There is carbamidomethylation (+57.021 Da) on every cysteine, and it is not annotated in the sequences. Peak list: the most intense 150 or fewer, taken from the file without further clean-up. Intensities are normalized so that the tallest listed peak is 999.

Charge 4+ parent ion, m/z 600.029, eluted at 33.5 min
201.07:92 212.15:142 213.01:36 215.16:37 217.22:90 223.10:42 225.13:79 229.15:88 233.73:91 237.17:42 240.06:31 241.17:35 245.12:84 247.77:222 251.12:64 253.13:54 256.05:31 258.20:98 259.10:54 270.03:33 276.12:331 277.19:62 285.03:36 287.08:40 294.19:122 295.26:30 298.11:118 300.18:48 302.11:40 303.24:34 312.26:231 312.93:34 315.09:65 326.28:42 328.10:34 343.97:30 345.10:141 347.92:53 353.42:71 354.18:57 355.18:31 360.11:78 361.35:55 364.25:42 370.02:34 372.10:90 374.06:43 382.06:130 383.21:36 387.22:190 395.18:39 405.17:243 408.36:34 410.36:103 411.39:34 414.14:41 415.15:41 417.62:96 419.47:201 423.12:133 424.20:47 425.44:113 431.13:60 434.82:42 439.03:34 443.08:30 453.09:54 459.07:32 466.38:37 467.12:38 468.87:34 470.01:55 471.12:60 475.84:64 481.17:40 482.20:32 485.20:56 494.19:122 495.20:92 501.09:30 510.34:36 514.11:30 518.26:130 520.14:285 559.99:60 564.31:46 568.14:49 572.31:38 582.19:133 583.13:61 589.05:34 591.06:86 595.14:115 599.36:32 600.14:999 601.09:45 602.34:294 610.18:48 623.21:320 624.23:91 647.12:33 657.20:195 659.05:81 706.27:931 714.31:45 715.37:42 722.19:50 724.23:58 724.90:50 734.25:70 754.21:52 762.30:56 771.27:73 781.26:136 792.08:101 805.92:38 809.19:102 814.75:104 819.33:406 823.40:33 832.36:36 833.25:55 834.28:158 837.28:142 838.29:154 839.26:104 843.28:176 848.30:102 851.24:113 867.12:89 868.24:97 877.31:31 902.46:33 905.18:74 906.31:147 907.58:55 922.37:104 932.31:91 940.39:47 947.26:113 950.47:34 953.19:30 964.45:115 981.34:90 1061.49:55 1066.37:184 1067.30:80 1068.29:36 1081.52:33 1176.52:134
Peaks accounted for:
m/z 819.33: b7-H2O
m/z 276.12: y2
m/z 623.21: b5
m/z 602.34: y10++
m/z 405.17: y3
m/z 312.26: b5++
m/z 247.77: b4++
m/z 1066.37: y9
m/z 838.29: y14++
m/z 906.31: y8
m/z 837.28: b7
m/z 212.15: b3++
m/z 781.26: y13++
m/z 1176.52: b10-H2O
m/z 423.12: b3
m/z 518.26: y4
m/z 494.19: b4
m/z 294.19: b2
m/z 922.37: a8
m/z 624.23: b5 13C
m/z 1067.30: y9 13C
m/z 734.25: y6
m/z 724.23: y12++
m/z 424.20: b3 13C
m/z 395.18: a3
m/z 950.47: b8
m/z 1081.52: b9
Possible sequences:
1. RHEAEVDLMIHCGDSELETR	99%
Molecular formula: C97H157N31O36S2
Share of listed intensity explained: 29%
Backbone bonds with an ion: 15 of 19
Protein: Probable metallophosphoesterase YsnB (ysnB, P94559)
Neutral mass: 2396.087 Da
Residues whose order the peaks leave open: R1-H2, G13-D14, S15-E16, T19-R20

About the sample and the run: Sample species: Bacillus subtilis subsp. subtilis NCIB 3610 = ATCC 6051 = DSM 10. The sample: strain: NCIB 3610; material: pellicle biofilm cells; time: 32 h. Cleaved with trypsin. Fragmented by HCD. Low-resolution MS/MS; allow 0.5 m/z on fragment masses.